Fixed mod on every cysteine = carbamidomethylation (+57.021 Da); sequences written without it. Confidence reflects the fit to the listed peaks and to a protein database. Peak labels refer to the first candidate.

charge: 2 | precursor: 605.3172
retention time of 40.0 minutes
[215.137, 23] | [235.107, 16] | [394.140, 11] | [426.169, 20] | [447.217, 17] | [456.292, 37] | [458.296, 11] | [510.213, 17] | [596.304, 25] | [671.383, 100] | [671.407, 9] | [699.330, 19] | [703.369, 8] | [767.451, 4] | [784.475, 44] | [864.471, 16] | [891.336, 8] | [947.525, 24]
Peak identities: internal LT (215.137), a2 (235.107), b3 (426.169), y4 (456.292), p-H2O²⁺ (596.304), y6 (671.383), y7-NH3 (767.451), y7 (784.475), y8 (947.525)
Peptide call: DFYLTNPIAR (strong, 90%)
Modifications: none
Formula: C56H84N14O16
Monoisotopic mass: 1208.6190 Da
Precursor error: +0.7 ppm
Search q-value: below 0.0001
Protein match: NADH-quinone oxidoreductase (nuoG, Q57DU5)
Species: Brucella abortus
Order taken from the database: D1-F2, T5-N6, P7-R10

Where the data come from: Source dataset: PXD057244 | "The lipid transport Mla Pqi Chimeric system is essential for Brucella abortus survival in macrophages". The biological source of the sample is Brucella abortus. The sample: material: cell lysate; extract: Strep-tag affinity pull-down of MpcA (MagStrep XT beads). The proteins underwent trypsin digestion. Acquisition instrument: timsTOF Pro.